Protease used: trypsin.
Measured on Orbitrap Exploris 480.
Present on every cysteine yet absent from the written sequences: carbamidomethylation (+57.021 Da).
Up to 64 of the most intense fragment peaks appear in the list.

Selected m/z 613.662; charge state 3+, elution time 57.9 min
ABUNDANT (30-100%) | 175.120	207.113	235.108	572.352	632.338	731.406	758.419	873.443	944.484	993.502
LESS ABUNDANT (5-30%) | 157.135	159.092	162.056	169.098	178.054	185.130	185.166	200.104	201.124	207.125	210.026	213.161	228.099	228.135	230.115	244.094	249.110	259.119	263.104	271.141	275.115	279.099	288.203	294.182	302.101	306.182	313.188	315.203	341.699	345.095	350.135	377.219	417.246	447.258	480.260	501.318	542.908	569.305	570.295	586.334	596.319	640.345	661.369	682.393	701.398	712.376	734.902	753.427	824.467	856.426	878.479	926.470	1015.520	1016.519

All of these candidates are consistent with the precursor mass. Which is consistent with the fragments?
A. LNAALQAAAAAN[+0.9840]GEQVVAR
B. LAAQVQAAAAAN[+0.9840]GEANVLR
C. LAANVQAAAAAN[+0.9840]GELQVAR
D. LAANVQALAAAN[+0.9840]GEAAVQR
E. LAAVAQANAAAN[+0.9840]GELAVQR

B fits best. b and y ion matches: 11 for A, 13 for B, 2 for C, 2 for D and 2 for E.

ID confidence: confident
What each peak is:
* 175.120 = y1 +R
* 288.203 = y2 +L
* 501.318 = y4 +NV
* 572.352 = y5 +A
* 701.398 = y6 +E
* 758.419 = y7 +G
* 873.443 = y8 +N[+0.9840]
* 944.484 = y9 +A
* 1015.520 = y10 +A
* 185.130 = b2 +LA
* 682.393 = b7
* 753.427 = b8 +A
* 824.467 = b9 +A
* 856.426 = y8-NH3
* 926.470 = y9-H2O
* 570.295 = y12-H2O(2+)
* 878.479 = b10-NH3
* 157.135 = a2
* 244.094 = internal AN[+0.9840]G
* 271.141 = internal AAQ
* 302.101 = internal N[+0.9840]GE
* 1016.519 = y10 M+1